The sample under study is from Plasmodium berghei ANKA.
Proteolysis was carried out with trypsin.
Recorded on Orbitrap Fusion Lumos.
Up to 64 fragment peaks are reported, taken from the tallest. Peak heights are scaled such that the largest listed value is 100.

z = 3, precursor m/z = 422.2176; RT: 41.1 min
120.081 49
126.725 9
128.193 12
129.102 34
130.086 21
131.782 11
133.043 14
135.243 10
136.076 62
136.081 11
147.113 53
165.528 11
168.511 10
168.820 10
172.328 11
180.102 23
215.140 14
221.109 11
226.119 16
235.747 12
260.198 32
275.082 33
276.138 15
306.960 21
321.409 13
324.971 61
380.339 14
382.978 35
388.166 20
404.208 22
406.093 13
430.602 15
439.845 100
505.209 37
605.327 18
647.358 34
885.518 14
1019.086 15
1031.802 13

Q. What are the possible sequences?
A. {"M(ox)KNDIC(cam)NIIK": 0.99}

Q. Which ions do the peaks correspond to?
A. {"y1-18": 129.102, "y1-17": 130.086, "Imm-C(cam)": 133.043, "y1": 147.113, "y2": 260.198, "b2": 276.138, "int(IC(cam)N)": 388.166, "b4": 505.209, "y5": 647.358}

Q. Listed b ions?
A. b2 and b4.

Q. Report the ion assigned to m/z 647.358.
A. m/z 647.358: y5, the last 5 residues (CNIIK), charge 1+.

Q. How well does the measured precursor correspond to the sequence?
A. Referenced to the computed m/z of 422.2178, the error is -0.4 ppm.